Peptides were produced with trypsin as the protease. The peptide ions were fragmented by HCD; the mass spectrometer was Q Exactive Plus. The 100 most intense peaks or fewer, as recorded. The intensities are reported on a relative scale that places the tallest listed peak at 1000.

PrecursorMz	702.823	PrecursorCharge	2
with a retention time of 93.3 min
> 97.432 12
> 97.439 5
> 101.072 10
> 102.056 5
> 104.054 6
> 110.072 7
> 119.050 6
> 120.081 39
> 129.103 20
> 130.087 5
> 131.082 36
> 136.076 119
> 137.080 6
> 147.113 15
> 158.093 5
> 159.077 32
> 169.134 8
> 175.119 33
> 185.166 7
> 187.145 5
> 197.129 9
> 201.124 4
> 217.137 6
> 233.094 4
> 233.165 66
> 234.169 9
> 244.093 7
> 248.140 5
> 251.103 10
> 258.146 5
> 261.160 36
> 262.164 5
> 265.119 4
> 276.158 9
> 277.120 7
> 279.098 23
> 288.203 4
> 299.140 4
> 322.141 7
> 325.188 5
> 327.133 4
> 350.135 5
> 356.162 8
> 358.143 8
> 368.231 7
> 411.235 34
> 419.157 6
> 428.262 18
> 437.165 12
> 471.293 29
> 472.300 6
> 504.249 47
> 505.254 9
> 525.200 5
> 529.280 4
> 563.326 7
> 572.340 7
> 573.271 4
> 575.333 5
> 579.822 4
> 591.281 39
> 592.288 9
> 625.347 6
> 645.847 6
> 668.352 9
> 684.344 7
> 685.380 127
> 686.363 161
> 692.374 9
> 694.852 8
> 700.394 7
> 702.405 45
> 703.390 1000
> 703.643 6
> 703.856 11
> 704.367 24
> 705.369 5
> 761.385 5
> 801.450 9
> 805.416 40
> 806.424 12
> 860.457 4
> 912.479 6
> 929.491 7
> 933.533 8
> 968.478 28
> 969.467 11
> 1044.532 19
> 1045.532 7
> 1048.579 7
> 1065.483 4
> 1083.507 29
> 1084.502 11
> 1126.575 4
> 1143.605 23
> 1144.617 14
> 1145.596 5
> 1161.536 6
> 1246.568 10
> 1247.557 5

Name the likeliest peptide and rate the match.
SAYDYTISPMEK
Probability: 99%
Not ruled out: nothing close

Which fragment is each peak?
147.113	y(1)
276.158	y(2)
504.249	y(4)
591.281	y(5)
805.416	y(7)
968.478	y(8)
1083.507	y(9)
1246.568	y(10)
159.077	b(2)
322.141	b(3)
437.165	b(4)
129.103	y(1)-H2O
130.087	y(1)-NH3
258.146	y(2)-H2O
573.271	y(5)-H2O
419.157	b(4)-H2O
131.082	a(2)
201.124	internal IS
251.103	internal YD-CO
265.119	internal YT
279.098	internal YD
350.135	internal AYD
358.143	internal PME
102.056	E immonium
104.054	M immonium
136.076	Y immonium
137.080	Y immonium isotope
505.254	y(4) isotope
592.288	y(5) isotope
806.424	y(7) isotope
1084.502	y(9) isotope